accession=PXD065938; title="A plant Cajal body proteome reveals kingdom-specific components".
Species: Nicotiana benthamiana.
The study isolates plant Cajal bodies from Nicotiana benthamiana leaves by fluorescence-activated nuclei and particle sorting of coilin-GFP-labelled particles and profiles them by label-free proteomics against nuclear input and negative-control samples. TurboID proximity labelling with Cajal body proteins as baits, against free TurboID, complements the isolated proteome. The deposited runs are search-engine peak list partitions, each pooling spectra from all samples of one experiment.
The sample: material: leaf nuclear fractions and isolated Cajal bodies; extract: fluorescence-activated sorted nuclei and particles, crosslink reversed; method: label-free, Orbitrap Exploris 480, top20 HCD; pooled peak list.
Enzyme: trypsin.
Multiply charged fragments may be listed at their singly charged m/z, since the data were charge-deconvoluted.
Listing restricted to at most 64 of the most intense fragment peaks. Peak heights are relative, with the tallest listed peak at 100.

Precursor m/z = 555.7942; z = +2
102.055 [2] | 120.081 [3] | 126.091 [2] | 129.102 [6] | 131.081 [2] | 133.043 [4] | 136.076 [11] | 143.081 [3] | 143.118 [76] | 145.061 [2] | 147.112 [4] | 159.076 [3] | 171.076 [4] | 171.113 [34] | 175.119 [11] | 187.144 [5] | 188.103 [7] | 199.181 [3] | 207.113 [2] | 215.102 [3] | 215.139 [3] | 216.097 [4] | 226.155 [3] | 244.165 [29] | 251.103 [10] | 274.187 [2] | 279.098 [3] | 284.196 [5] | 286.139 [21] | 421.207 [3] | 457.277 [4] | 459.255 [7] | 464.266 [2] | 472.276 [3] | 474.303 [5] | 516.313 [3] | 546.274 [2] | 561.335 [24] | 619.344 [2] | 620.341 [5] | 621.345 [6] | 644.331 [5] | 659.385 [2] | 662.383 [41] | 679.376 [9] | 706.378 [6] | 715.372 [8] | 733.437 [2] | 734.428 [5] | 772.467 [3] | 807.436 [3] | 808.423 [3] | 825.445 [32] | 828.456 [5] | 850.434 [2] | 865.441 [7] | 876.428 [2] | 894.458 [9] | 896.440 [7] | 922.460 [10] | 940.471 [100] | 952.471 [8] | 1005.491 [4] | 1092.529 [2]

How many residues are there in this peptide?
Its length is 10 residues.

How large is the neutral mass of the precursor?
(m/z − 1.00728) × 2 = 1109.574 Da.

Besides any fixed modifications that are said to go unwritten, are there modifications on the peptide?
No reportable modification.

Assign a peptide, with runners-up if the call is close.
AVDYTSTVVR
Confidence in the match: 0.99

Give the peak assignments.
imm(Y) = 136.076; a2 = 143.118; b2 = 171.113; y1 = 175.119; internal-VD = 215.102; internal-DY-CO = 251.103; y2 = 274.187; internal-DY = 279.098; b3 = 286.139; y4-NH3 = 457.277; y4 = 474.303; y5 = 561.335; y6 = 662.383; y7-H2O = 807.436; y7-NH3 = 808.423; y7 = 825.445; y8-H2O = 922.460; y8 = 940.471

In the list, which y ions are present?
y1, y2, y4, y5, y6, y7 and y8.

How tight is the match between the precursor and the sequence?
That is an error of +1.9 ppm, since the calculated m/z is 555.7931.

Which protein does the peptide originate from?
Flowering time control protein FY isoform X1 (LOC107787003, A0AC58U0E3, Nicotiana tabacum), residues 95 to 104.